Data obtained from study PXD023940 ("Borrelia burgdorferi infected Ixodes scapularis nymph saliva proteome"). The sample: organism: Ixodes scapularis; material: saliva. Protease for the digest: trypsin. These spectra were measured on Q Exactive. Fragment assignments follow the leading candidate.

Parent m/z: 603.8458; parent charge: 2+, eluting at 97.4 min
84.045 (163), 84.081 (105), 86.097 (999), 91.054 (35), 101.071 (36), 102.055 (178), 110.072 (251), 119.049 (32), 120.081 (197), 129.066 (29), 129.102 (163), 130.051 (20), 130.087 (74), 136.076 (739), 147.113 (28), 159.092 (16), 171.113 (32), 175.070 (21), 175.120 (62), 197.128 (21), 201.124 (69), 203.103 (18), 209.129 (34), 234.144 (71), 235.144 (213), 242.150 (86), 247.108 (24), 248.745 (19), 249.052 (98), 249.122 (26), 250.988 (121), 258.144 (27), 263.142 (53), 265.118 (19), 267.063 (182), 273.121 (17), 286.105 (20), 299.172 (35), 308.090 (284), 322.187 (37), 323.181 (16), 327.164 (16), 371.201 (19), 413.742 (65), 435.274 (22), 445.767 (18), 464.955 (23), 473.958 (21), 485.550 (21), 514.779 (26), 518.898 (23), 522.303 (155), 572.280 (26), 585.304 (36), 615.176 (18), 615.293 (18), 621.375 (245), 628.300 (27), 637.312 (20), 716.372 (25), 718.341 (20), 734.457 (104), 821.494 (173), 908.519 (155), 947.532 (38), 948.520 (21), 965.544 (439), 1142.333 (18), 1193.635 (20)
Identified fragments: 86.097 Imm-L/I, 965.544 y(9), 621.375 y(5), 120.081 Imm-F, 821.494 y(7), 522.303 y(4), 908.519 y(8), 734.457 y(6), 242.150 b(3), 201.124 int SI, 175.120 y(1), 947.532 y(9)-H2O, 322.187 y(2), 101.071 a(2), 299.172 b(4), 171.113 int LG, 129.066 b(2), 258.144 int LGS, 435.274 y(3), 948.520 y(9)-NH3, 175.070 int SS, 445.767 y(8)-H2O++
Proposed peptide: GALGSSIVSLFR
Confidence in the match: 99%
PTMs: none; Chemical formula: C54H91N15O16; Precursor mass error: +0.2 ppm; Share of listed intensity explained: 46%; Bond coverage: 10 of 11; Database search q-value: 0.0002; Measured neutral mass: 1205.677 Da